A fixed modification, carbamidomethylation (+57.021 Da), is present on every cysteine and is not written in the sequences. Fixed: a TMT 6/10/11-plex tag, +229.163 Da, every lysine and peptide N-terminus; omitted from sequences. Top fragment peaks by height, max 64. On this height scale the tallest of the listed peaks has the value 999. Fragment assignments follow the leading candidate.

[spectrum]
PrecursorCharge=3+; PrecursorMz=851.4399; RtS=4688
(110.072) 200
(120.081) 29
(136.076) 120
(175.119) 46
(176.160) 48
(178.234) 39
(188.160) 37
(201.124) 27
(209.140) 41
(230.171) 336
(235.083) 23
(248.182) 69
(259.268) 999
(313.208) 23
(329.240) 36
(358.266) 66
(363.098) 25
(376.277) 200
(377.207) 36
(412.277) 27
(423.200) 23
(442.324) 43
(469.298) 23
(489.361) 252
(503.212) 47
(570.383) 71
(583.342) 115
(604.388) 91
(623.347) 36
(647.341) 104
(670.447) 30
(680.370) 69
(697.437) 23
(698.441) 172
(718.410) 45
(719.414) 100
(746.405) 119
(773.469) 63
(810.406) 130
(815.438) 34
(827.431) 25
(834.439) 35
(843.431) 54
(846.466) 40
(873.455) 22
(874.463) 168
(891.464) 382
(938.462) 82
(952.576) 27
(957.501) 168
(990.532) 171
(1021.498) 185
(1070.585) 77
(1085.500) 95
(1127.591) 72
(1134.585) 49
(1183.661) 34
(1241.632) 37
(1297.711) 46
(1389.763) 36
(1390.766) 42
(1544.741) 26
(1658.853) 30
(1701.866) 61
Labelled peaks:
110.072 → imm H
136.076 → imm Y
230.171 → cleaved tag
358.266 → y1-H2O+
376.277 → y1+
377.207 → b1+
412.277 → b2-CH4SO+
469.298 → b3-CH4SO+
489.361 → y2+
583.342 → b4-CH4SO+
604.388 → y3+
647.341 → b4+
719.414 → y4+
746.405 → b5-CH4SO+
810.406 → b5+
834.439 → y5+
873.455 → y6-H2O+
874.463 → b6-CH4SO+
891.464 → y6+
938.462 → b6+
990.532 → y7+
1021.498 → b7-CH4SO+
1085.500 → b7+
1127.591 → y8+
1134.585 → b8-CH4SO+
1241.632 → y9+
Hits:
#1 M[Oxidation]VGNYQM[Oxidation]LLNHVGDDDLK: 90%
Modified residues: oxidation on M1 and oxidation on M7; Calculated monoisotopic mass: 2551.2816 Da; Intensity explained: 54%; Bonds covered: 14 of 17; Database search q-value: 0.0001; From protein: Uncharacterized protein YvdQ (yvdQ, O06998); Protein positions: 31-48; Protein's organism: Bacillus subtilis; Stretches of unproven order: V2-N4

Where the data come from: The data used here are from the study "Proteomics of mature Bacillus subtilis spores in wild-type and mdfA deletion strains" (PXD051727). Organism: Bacillus subtilis PY79. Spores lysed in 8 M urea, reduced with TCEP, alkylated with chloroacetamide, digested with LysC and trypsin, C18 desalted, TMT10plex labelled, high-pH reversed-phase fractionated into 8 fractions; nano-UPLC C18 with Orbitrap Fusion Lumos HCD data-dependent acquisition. Sample details: strain: PY79; material: mature spores; extract: high pH reversed-phase peptide fraction; fraction: 3. Proteins were subjected to digestion with trypsin.